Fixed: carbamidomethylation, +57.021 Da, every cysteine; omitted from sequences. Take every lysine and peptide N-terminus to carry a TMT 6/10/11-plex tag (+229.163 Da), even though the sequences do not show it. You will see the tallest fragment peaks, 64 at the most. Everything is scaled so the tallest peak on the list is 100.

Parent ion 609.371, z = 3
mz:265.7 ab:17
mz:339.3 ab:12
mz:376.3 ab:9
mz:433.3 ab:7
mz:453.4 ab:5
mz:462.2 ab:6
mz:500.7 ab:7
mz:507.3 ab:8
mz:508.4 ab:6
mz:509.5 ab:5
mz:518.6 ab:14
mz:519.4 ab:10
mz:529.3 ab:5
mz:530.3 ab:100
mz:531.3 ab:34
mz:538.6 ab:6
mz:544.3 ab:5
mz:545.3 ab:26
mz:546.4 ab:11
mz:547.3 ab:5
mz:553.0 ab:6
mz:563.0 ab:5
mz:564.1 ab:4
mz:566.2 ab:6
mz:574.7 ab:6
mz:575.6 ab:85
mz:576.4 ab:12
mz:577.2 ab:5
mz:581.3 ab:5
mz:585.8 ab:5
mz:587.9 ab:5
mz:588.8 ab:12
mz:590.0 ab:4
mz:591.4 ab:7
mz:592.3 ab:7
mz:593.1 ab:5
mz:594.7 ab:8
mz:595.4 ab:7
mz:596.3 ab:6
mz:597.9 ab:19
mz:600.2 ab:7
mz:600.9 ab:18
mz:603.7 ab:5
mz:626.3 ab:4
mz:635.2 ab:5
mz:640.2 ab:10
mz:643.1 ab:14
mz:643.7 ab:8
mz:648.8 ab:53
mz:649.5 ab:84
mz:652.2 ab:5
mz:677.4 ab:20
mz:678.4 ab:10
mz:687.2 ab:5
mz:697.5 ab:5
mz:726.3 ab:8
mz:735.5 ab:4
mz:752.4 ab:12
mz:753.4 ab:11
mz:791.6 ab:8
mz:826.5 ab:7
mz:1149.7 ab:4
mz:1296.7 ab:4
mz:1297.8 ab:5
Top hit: DSLPPSPLLFPGK
Match confidence: 0.99
Modified residues: only the fixed ones | Source protein: NHL repeat-containing protein 2 (NHLRC2, Q8NBF2)
Ion assignments: 265.7: y3^2, 339.3: y4^2, 376.3: y1, 433.3: y2, 500.7: y7^2, 518.6: b8^2, 530.3: y3, 531.3: y3 isotope, 544.3: y8^2, 545.3: b3, 546.4: b3 isotope, 575.6: b9^2, 640.2: b10-H2O^2, 648.8: b10^2, 677.4: y4, 678.4: y4 isotope, 697.5: b11^2, 826.5: b6, 1149.7: b9, 1296.7: b10

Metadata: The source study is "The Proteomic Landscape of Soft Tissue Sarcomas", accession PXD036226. The biological material was derived from Homo sapiens. Experimental condition: material: formalin-fixed paraffin-embedded tumour tissue; clinical group: soft tissue sarcoma; mixed: 10 sarcoma patient samples plus pooled reference; fraction: high-pH fraction 04. Proteolysis was carried out with trypsin. How were the spectra acquired? On Orbitrap Fusion Lumos, using CID. Low-resolution MS/MS; allow 0.5 m/z on fragment masses.